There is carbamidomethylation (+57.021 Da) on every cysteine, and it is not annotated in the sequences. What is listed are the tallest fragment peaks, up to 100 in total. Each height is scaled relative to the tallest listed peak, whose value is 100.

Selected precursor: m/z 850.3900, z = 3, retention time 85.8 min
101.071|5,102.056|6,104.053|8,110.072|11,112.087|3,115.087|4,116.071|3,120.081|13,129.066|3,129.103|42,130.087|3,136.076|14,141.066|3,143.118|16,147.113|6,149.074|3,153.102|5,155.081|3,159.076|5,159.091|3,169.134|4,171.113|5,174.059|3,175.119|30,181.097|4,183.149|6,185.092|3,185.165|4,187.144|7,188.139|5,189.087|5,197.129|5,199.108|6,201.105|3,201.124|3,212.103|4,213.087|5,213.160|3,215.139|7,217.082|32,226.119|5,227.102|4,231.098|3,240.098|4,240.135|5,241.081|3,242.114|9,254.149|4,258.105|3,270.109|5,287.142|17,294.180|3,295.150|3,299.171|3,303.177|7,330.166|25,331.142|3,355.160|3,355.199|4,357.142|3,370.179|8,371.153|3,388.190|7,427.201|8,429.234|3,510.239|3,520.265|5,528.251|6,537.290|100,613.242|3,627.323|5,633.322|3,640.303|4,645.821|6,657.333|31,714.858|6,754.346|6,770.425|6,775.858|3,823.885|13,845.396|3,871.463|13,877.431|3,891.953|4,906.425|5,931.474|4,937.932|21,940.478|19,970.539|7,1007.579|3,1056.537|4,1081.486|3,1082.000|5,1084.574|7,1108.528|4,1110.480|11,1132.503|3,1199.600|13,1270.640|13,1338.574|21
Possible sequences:
  [Acetyl]-MLTGTEPMPGSDEGRAPGADPQHR	very likely, 90%
Mods: acetylation on the N-terminus | Molecular formula: C104H165N33O38S2 | Matched intensity: 37% | Bond coverage: 9 of 23 | Taxon: Homo sapiens
Matched peaks:
mz,ion
101.071,Q immonium
102.056,E immonium
104.053,M immonium
110.072,H immonium
112.087,R-NH3 immonium
174.059,b1
175.119,y1
226.119,internal APG
242.114,internal PGS
287.142,b2
295.150,y2-NH3
357.142,internal PGSD
370.179,b3-H2O
388.190,b3
427.201,b4-H2O
520.265,y4-NH3
528.251,b5-H2O
537.290,y4
645.821,y12²⁺
754.346,b7-H2O
823.885,y16²⁺
877.431,y8
937.932,y18²⁺
1081.486,y21²⁺
1110.480,b22-H2O²⁺

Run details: The sample under study is from Homo sapiens. The sample: material: peripheral blood mononuclear cells; treatment: inflammatory stimulation; extract: nuclear proteins; method: Q Exactive LC-MS/MS. Peptide fragmentation: HCD.